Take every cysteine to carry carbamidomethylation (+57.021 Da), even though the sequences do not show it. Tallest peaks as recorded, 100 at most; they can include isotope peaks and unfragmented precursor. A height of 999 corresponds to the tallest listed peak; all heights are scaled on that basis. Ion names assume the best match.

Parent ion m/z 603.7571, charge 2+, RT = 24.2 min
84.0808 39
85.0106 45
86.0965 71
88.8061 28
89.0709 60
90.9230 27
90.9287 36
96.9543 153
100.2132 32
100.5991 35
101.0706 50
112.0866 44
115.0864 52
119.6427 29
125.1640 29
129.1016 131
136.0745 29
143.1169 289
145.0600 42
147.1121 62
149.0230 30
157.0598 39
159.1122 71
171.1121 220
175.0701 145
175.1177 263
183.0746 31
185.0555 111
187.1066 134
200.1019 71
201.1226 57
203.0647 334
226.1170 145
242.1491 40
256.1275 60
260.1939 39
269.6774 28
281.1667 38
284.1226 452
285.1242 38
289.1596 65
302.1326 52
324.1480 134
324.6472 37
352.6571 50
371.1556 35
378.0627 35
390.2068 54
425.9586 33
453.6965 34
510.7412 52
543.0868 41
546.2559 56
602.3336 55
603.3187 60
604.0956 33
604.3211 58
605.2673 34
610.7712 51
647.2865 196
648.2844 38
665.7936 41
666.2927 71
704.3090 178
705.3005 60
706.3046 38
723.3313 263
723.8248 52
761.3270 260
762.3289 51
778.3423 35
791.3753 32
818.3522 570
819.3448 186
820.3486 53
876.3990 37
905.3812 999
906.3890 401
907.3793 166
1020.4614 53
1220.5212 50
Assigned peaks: imm(R-NH3) at 112.0866 | int SG at 145.0600 | int SV-CO at 159.1122 | a2 at 175.0701 | y1 at 175.1177 | b2-H2O at 185.0555 | int SV at 187.1066 | b2 at 203.0647 | b3-H2O at 284.1226 | b3-H2O+i at 285.1242 | y2 at 289.1596 | b3 at 302.1326 | y6^2 at 352.6571 | b4-H2O at 371.1556 | y3 at 390.2068 | y5 at 647.2865 | y5+i at 648.2844 | y6 at 704.3090 | y7 at 761.3270 | y7+i at 762.3289 | y8 at 818.3522 | y9 at 905.3812 | y9+i at 906.3890
Likeliest peptide: DSVSGGGPCTNR
P(correct): 99%
Modified residues: only the fixed ones
Theoretical neutral mass: 1205.5095 Da
Error: -8.2 ppm
Explained intensity: 54%
Backbone bonds with an ion: 9 of 11
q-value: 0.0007
Precursor neutral mass: 1205.500 Da
Stretches of unproven order: D1-S2, P8-C9

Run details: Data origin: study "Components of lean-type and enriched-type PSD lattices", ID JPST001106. Peptides were generated by digestion with trypsin. Fragmentation by HCD; spectra measured on Q Exactive.